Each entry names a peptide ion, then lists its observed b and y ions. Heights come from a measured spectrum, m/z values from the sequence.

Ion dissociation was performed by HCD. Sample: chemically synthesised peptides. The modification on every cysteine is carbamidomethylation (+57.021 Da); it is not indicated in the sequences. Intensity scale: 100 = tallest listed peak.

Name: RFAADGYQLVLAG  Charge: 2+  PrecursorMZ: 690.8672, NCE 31
[147.076,10.0] y2+,
[260.160,17.0] y3+,
[309.653,1.0] b6++,
[359.229,2.0] y4+,
[375.214,2.0] b3+,
[391.185,28.0] b7++,
[455.214,79.0] b8++,
[511.756,90.0] b9++,
[561.278,33.0] b5+,
[617.833,2.0] b11++,
[618.299,22.0] b6+,
[653.351,1.0] b12++,
[781.363,20.0] b7+,
[909.421,100.0] b8+,
[1022.505,77.0] b9+,
[1121.574,59.0] b10+,
[1234.658,7.0] b11+

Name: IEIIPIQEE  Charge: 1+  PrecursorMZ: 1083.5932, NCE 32
[148.060,19.0] y1+,
[243.134,69.0] b2+,
[356.218,56.0] b3+,
[405.162,26.0] y3+,
[469.302,7.0] b4+,
[518.246,6.0] y4+,
[566.355,9.0] b5+,
[615.298,100.0] y5+,
[728.383,9.0] y6+

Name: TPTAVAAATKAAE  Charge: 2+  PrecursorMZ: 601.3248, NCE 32
[148.060,34.2] y1+,
[199.108,82.9] b2+,
[219.098,18.4] y2+,
[290.135,6.6] y3+,
[300.155,32.9] b3+,
[371.193,100.0] b4+,
[416.232,2.6] y9++,
[418.230,38.2] y4+,
[456.761,3.9] b10++,
[470.261,57.9] b5+,
[492.280,21.1] b11++,
[519.277,38.2] y5+,
[527.798,10.5] b12++,
[541.298,23.7] b6+,
[550.801,31.6] y12++,
[590.314,40.8] y6+,
[612.335,11.8] b7+,
[661.352,57.9] y7+,
[683.372,11.8] b8+,
[732.389,98.7] y8+,
[784.420,6.6] b9+,
[831.457,42.1] y9+,
[902.494,23.7] y10+,
[912.515,2.6] b10+,
[983.552,5.3] b11+,
[1003.542,23.7] y11+,
[1054.589,2.6] b12+,
[1100.595,1.3] y12+

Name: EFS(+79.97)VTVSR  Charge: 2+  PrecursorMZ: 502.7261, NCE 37
[175.119,24.0] y1+,
[262.151,24.0] y2+,
[277.118,2.0] b2+,
[361.219,24.0] y3+,
[462.267,100.0] y4+,
[561.336,14.0] y5+,
[728.334,2.0] y6+

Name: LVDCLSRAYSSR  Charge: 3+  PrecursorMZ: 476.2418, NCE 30
[175.119,4.0] y1+,
[213.160,6.0] b2+,
[262.151,1.0] y2+,
[413.712,2.0] y7++,
[470.254,3.0] y8++,
[512.246,1.0] y4+,
[550.269,25.0] y9++,
[583.283,2.0] y5+,
[607.783,100.0] y10++,
[657.317,35.0] y11++

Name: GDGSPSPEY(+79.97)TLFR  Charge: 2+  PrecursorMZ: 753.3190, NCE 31
[173.056,7.0] b2+,
[175.119,14.0] y1+,
[230.077,3.0] b3+,
[317.109,8.0] b4+,
[322.187,2.0] y2+,
[501.194,5.0] b6+,
[503.226,100.0] y7++,
[536.319,6.0] y4+,
[546.742,13.0] y8++,
[595.268,79.0] y9++,
[638.784,6.0] y10++,
[779.349,7.0] y5+,
[908.391,3.0] y6+,
[1005.444,86.0] y7+,
[1092.476,26.0] y8+,
[1189.529,56.0] y9+

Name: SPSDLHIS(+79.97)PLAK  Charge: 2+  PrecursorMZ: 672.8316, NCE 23
[147.113,38.0] y1+,
[185.092,11.0] b2+,
[218.150,28.0] y2+,
[387.151,26.0] b4+,
[428.287,84.0] y4+,
[479.760,9.0] y8++,
[500.235,38.0] b5+,
[537.273,9.0] y9++,
[580.789,100.0] y10++,
[595.285,56.0] y5+,
[599.779,9.0] b11++,
[629.316,36.0] y11++,
[637.294,43.0] b6+,
[708.369,23.0] y6+,
[750.378,42.0] b7+,
[845.428,54.0] y7+,
[917.376,14.0] b8+,
[958.512,21.0] y8+,
[1073.539,8.0] y9+,
[1127.513,20.0] b10+,
[1160.571,14.0] y10+,
[1198.550,37.0] b11+

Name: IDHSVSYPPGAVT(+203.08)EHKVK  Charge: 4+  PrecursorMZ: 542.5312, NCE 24
[147.113,8.0] y1+,
[366.177,26.0] b3+,
[450.217,22.0] b8++,
[453.209,8.0] b4+,
[527.254,6.0] b10++,
[552.278,21.0] b5+,
[562.772,10.0] b11++,
[612.306,6.0] b12++,
[639.310,12.0] b6+,
[685.344,8.0] y17+++,
[802.373,100.0] b7+

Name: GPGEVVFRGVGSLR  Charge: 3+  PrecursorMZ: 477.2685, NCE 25
[155.081,11.0] b2+,
[212.103,4.0] b3+,
[341.146,6.0] b4+,
[372.727,1.0] y7++,
[432.257,2.0] y4+,
[440.214,2.0] b5+,
[446.262,7.0] y8++,
[495.796,25.0] y9++,
[545.330,43.0] y10++,
[588.346,2.0] y6+,
[609.851,13.0] y11++,
[638.362,100.0] y12++

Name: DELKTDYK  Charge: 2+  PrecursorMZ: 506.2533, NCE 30
[147.113,21.0] y1+,
[245.077,40.0] b2+,
[310.176,100.0] y2+,
[358.161,9.0] b3+,
[384.219,11.0] y6++,
[425.203,3.0] y3+,
[448.740,5.0] y7++,
[526.251,15.0] y4+,
[587.304,5.0] b5+,
[654.346,27.0] y5+,
[702.330,61.0] b6+,
[767.430,25.0] y6+,
[865.394,5.0] b7+

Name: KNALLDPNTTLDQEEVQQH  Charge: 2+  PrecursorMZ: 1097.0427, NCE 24
[156.077,15.4] y1+,
[412.194,7.7] y3+,
[540.350,15.4] b5+,
[655.377,100.0] b6+,
[1538.708,7.7] y13+

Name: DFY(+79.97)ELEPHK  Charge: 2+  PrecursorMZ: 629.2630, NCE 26
[147.113,18.0] y1+,
[263.103,32.0] b2+,
[284.172,12.0] y2+,
[381.224,100.0] y3+,
[498.215,28.0] y7++,
[506.132,37.0] b3+,
[510.267,41.0] y4+,
[571.750,29.0] y8++,
[623.351,29.0] y5+,
[635.175,49.0] b4+,
[748.259,24.0] b5+,
[752.394,41.0] y6+,
[877.302,17.0] b6+,
[995.423,97.0] y7+,
[1111.413,11.0] b8+

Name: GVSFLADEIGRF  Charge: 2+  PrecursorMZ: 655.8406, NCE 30
[157.097,17.0] b2+,
[166.086,9.0] y1+,
[244.129,18.0] b3+,
[322.187,4.0] y2+,
[379.209,19.0] y3+,
[391.198,5.0] b4+,
[492.293,13.0] y4+,
[504.282,4.0] b5+,
[621.336,19.0] y5+,
[736.362,47.0] y6+,
[807.400,100.0] y7+,
[920.484,51.0] y8+,
[1067.552,14.0] y9+,
[1154.584,22.0] y10+